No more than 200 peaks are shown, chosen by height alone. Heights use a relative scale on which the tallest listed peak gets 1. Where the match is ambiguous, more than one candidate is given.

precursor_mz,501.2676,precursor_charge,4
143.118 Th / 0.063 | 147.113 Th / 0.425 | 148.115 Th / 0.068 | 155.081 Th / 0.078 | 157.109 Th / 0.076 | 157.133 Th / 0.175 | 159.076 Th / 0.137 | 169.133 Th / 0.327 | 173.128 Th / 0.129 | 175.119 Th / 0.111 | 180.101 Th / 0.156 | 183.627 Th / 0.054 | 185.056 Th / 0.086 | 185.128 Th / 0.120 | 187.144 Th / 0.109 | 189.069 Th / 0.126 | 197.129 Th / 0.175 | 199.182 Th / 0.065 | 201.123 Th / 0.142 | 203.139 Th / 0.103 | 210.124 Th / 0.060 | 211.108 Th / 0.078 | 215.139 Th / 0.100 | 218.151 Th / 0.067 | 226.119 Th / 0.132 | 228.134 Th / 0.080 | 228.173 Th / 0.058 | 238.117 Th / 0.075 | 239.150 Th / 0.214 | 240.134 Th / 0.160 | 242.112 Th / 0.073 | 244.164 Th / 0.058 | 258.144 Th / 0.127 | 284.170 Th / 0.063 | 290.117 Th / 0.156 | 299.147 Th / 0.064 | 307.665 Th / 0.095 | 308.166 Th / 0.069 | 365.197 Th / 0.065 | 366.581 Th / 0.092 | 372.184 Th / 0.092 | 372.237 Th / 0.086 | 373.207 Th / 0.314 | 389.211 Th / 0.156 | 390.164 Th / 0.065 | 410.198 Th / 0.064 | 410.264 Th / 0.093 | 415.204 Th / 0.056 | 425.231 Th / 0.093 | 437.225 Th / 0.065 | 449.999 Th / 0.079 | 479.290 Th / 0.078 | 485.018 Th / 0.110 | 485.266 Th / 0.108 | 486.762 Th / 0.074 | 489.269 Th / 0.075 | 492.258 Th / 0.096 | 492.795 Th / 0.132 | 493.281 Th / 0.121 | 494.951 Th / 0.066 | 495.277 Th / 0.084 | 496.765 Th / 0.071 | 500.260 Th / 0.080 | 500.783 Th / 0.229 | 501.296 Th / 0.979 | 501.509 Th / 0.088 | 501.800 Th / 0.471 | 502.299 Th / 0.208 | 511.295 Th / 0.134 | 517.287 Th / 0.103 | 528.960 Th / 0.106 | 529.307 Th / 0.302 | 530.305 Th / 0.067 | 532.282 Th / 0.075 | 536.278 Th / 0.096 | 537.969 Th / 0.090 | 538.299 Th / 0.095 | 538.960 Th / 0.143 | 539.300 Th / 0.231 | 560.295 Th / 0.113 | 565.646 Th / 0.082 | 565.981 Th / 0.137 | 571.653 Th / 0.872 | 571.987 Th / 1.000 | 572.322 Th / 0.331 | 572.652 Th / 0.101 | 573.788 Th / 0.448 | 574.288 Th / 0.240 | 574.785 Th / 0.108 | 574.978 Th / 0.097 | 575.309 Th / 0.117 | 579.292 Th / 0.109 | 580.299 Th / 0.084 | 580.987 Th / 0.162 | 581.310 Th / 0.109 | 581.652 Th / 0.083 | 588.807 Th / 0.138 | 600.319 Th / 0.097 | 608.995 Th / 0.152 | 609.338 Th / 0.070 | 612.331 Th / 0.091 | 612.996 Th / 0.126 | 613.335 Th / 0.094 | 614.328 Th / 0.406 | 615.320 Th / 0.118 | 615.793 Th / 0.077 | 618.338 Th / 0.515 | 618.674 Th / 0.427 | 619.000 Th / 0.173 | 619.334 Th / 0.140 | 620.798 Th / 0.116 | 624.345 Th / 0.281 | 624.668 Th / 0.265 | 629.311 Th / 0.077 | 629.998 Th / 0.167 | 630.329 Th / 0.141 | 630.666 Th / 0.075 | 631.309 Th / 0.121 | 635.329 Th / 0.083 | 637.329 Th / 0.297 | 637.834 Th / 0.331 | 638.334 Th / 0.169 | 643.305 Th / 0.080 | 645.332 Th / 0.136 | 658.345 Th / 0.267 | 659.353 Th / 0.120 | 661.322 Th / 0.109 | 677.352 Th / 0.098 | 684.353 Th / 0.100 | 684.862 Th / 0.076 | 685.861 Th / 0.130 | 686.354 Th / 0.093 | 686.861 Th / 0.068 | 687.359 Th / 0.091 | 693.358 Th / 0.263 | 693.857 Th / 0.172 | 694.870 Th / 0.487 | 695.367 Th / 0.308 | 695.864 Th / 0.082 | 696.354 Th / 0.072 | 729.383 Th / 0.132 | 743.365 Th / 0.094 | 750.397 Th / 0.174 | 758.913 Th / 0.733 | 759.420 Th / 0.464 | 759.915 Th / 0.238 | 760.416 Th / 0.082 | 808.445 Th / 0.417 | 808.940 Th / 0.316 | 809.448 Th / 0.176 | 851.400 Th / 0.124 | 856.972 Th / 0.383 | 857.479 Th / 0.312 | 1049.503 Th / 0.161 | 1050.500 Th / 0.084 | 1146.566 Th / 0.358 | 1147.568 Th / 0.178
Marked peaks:
y1	147.113
y2	244.164
y4	529.307
y5	658.345
y6	729.383
y6²⁺	365.197
y10²⁺	645.332
y11²⁺	694.870
y12²⁺	758.913
y13²⁺	808.445
y13³⁺	539.300
y14²⁺	856.972
y14³⁺	571.653
y16³⁺	624.345
b2	189.069
b3	290.117
b6	614.328
b6²⁺	307.665
b11²⁺	637.329
b11³⁺	425.231
y4-H2O	511.295
y11-H2O²⁺	685.861
y11-NH3²⁺	686.354
y12-NH3²⁺	750.397
parent-H2O⁴⁺	496.765
y1+i	148.115
b6²⁺+i	308.166
y14³⁺+i	571.987
y14³⁺+2i	572.322
y14³⁺+3i	572.652
b11²⁺+i	637.834
b11²⁺+2i	638.334
y5+i	659.353
y11-NH3²⁺+i	686.861
y11-NH3²⁺+2i	687.359
y11²⁺+i	695.367
y11²⁺+2i	695.864
y12²⁺+i	759.420
y12²⁺+2i	759.915
y12²⁺+3i	760.416
y13²⁺+i	808.940
y13²⁺+2i	809.448
y14²⁺+i	857.479
Peptide call: MGTPVKVRFQEAEERPK (0.99)
Modifications: none
Formula: C87H144N26O26S
Theoretical neutral mass: 2001.0466 Da
Share of listed intensity explained: 41%
Bond coverage: 12 of 16
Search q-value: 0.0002
Protein: Heat shock protein 105 kDa (Hsph1, Q61699)
Observed mass: 2001.041 Da
Stretches of unproven order: R8-E11, E14-R15

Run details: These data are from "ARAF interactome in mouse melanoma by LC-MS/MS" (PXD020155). Species: Mus musculus. Sample conditions: strain: NRAS-mutated mouse melanoma cells; material: cultured melanoma cells; medium: HAM F-12 with 10% fetal bovine serum; extract: anti-ARAF immunoprecipitation, on-bead tryptic digest. Enzyme used for proteolysis: trypsin. Acquisition: HCD on Q Exactive HF-X.